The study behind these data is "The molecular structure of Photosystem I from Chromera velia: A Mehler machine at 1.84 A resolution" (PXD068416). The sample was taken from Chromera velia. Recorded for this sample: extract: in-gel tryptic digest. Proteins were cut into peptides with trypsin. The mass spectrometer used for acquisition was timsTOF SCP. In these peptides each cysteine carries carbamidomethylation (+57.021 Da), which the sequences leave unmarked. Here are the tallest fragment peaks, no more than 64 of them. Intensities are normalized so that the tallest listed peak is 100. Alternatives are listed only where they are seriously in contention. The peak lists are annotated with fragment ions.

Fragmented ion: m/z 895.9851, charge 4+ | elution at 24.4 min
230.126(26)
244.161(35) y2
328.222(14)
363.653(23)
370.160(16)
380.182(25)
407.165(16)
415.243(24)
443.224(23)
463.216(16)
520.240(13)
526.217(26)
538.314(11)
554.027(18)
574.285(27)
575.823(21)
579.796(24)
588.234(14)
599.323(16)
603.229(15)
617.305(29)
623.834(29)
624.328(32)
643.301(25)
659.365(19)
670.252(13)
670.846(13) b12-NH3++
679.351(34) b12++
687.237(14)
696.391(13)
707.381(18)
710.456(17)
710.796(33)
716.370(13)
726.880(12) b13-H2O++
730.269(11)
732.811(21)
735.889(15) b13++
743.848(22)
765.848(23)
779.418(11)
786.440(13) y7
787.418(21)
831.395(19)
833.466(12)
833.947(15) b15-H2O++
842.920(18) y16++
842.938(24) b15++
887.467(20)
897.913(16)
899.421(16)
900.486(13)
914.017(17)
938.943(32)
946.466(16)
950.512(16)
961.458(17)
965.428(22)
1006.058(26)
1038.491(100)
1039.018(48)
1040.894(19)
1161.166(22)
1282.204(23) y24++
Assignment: TRFVLTNEGPNQLTILVGSQQGPKSEPTTKDPK
Probability correct: 60%
Other candidates: none of these, probability 40%